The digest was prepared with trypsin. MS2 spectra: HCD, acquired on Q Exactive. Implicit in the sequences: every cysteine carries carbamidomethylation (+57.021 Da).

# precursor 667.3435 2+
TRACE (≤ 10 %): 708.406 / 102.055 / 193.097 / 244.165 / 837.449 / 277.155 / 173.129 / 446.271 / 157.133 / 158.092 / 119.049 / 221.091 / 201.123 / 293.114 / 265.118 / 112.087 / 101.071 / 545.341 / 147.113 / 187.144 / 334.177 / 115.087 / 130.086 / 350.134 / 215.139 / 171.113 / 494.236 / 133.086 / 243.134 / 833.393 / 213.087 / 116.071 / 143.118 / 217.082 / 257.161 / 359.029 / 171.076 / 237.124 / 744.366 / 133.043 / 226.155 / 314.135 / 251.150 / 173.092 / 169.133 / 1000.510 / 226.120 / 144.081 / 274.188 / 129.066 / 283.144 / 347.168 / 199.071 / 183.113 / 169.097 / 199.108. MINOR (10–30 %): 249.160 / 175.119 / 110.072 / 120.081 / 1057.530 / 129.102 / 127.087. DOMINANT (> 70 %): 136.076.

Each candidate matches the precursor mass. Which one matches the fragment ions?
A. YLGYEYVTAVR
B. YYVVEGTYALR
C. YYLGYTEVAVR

A
Matches (b and y ions) = 10 for A, 1 for B and 3 for C.

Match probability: 99%
Labelled peaks: 102.055: imm(E), 112.087: imm(R-NH3), 136.076: imm(Y), 143.118: int(LG-CO), 158.092: y1-NH3, 171.113: int(LG), 173.092: int(TA), 173.129: int(VT-CO), 175.119: y1, 183.113: int(VT-H2O), 193.097: int(GY-CO), 201.123: int(VT), 221.091: int(GY), 249.160: a2, 257.161: y2-NH3, 265.118: int(YE-CO), 274.188: y2, 277.155: b2, 293.114: int(YE), 334.177: b3, 350.134: int(GYE), 446.271: y4, 545.341: y5, 708.406: y6, 837.449: y7, 1000.510: y8, 1057.530: y9